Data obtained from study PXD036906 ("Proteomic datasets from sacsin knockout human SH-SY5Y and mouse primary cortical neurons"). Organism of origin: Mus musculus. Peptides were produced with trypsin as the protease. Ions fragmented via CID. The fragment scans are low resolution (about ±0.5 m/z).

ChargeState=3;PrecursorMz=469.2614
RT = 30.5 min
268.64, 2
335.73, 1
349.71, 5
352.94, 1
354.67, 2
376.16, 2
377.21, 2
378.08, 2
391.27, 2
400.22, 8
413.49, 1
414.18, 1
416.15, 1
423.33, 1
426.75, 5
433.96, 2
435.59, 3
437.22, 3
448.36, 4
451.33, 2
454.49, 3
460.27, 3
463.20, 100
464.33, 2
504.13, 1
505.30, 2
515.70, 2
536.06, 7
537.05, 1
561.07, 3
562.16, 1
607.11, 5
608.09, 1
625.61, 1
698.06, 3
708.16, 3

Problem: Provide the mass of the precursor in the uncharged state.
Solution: 1404.762 Da, the result of (m/z minus 1.00728) times 3.

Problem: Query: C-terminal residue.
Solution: Lysine, K.

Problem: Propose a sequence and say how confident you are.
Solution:
* [TMT6plex]-TMVHTAC[Carbamidomethyl]K[TMT6plex] [98%]

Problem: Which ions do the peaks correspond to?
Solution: y1 = 376.16 | y2 = 536.06 | y3 = 607.11 | y4 = 708.16 | b3 = 561.07 | b4^2 = 349.71 | b5^2 = 400.22 | b6^2 = 435.59 | a2 = 433.96 | prec-H2O^3 = 463.20 | y2+i = 537.05 | b3+i = 562.16 | y3+i = 608.09

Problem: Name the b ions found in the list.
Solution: b3, b4, b5 and b6.

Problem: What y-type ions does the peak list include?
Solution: y1, y2, y3 and y4.

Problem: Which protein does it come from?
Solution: Diacylglycerol kinase eta (Dgkh, D3YXJ0), residues 281 to 288.